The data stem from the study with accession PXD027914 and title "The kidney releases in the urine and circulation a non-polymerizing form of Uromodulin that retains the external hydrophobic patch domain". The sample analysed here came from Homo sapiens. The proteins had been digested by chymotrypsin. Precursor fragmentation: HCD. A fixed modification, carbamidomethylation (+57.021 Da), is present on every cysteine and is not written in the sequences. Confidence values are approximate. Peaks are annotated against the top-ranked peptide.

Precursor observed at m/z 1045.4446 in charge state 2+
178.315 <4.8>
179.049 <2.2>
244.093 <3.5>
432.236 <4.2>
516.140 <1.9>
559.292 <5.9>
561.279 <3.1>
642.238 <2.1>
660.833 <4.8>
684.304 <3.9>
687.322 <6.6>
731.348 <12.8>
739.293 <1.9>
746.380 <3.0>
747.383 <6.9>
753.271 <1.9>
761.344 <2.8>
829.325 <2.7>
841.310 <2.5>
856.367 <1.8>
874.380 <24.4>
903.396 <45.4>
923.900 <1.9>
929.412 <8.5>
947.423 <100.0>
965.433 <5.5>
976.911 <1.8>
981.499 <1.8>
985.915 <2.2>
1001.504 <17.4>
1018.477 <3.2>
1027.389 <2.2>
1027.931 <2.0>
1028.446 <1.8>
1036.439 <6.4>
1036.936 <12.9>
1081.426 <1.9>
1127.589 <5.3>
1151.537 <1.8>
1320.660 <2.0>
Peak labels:
739.293  y7
1151.537  y12
923.900  y17^2
244.093  b2 +QD
1081.426  b9
985.915  b18^2
516.140  b4-17
976.911  b18-18^2
1036.439  parent-18^2
1036.936  parent-17^2
Proposed peptides: {"QDCEYKDAAKAATGECTAT": "90%"}
Modified residues: only the fixed ones; Formula: C83H132N24O35S2; Monoisotopic mass: 2088.8728 Da; Intensity explained: 11%; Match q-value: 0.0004; Protein match: Kininogen-1 (KNG1, P01042); Location: 92-110; Neutral mass: 2088.875 Da; Termini: one end was not made by the enzyme; Order not shown by the fragments: Q1-D2, C3-D7, K10-A12, T13-A18